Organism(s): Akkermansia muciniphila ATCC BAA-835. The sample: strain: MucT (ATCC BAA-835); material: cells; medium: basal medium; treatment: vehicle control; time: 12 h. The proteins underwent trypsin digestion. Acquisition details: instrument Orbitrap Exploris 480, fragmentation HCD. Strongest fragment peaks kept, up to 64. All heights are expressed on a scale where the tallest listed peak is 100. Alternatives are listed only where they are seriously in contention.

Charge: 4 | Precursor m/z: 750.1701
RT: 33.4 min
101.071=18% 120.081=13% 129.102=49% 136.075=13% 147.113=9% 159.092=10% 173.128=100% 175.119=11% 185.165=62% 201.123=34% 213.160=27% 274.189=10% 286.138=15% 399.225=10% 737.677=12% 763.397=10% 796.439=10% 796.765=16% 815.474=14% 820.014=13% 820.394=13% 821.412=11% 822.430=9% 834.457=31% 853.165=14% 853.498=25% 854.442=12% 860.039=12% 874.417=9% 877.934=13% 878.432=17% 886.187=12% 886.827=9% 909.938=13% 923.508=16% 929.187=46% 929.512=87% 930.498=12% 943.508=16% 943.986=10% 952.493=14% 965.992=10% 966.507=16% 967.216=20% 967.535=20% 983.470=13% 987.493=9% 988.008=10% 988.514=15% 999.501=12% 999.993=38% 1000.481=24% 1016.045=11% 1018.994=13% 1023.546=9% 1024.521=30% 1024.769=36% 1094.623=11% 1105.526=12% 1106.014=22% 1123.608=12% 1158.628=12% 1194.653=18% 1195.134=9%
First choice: VLGDLIAASKVSTVSEFSVADGKTKSFIK 90%
Elemental formula: C135H225N33O43 | Explained intensity: 22% | Bonds covered: 7 of 28 | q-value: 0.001 | Neutral mass: 2996.651 Da | Stretches of unproven order: V1-L2, G3-I6, A8-V11, S12-V14, S15-V19, A20-I28
Peak assignments:
101.071=18% [?] 120.081=13% [imm(F)] 129.102=49% [y1-18] 136.075=13% [?] 147.113=9% [y1] 159.092=10% [?] 173.128=100% [?] 175.119=11% [?] 185.165=62% [a2] 201.123=34% [?] 213.160=27% [b2] 274.189=10% [?] 286.138=15% [?] 399.225=10% [?] 737.677=12% [?] 763.397=10% [?] 796.439=10% [y23^3+] 796.765=16% [?] 815.474=14% [?] 820.014=13% [?] 820.394=13% [?] 821.412=11% [?] 822.430=9% [y15^2+] 834.457=31% [?] 853.165=14% [?] 853.498=25% [?] 854.442=12% [?] 860.039=12% [?] 874.417=9% [?] 877.934=13% [?] 878.432=17% [?] 886.187=12% [?] 886.827=9% [?] 909.938=13% [?] 923.508=16% [?] 929.187=46% [y27^3+] 929.512=87% [?] 930.498=12% [?] 943.508=16% [b19-18^2+] 943.986=10% [?] 952.493=14% [?] 965.992=10% [y18^2+] 966.507=16% [?] 967.216=20% [?] 967.535=20% [?] 983.470=13% [?] 987.493=9% [?] 988.008=10% [?] 988.514=15% [?] 999.501=12% [?] 999.993=38% [?] 1000.481=24% [?] 1016.045=11% [?] 1018.994=13% [?] 1023.546=9% [?] 1024.521=30% [?] 1024.769=36% [?] 1094.623=11% [y10] 1105.526=12% [?] 1106.014=22% [?] 1123.608=12% [?] 1158.628=12% [y22^2+] 1194.653=18% [?] 1195.134=9% [?]